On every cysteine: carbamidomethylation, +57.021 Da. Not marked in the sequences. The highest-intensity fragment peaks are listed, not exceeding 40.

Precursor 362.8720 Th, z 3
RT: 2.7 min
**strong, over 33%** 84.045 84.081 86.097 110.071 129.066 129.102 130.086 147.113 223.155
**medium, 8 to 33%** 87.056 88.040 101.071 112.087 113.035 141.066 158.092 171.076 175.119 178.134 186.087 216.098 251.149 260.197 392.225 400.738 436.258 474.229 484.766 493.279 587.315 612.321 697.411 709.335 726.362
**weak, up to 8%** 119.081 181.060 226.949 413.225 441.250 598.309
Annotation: 84.045 is Q-NH3 immonium | 84.081 is K-NH3 immonium | 86.097 is L/I immonium | 87.056 is N immonium | 101.071 is Q immonium | 112.087 is R-NH3 immonium | 129.102 is y1-H2O | 130.086 is y1-NH3 | 147.113 is y1 | 216.098 is b2 | 260.197 is y2 | 392.225 is y6-NH3^2+ | 400.738 is y6^2+ | 413.225 is internal QRQ | 436.258 is y7^2+ | 484.766 is y8-NH3^2+ | 493.279 is y8^2+
ID: TNAQRQQIK (0.99)
PTMs: none | Mass error: +0.0 ppm | Matched intensity: 60% | Cleavages seen: 5 of 8 | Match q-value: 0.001 | Protein match: Annexin A1 (Anxa1, P10107) | Precursor neutral mass: 1085.594 Da

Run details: Material from Mus musculus was analysed. The study asks whether galectin-3 released by differentiating or mechanically strained muscle cells acts as a myokine that impairs osteoblast differentiation. Proteomics covered secretomes of differentiating C2C12 myoblasts and lysates of MC-3T3 osteoblast progenitors differentiated for 0 or 3 days with or without recombinant galectin-3. Digest: trypsin. The instrument in this experiment was Q Exactive.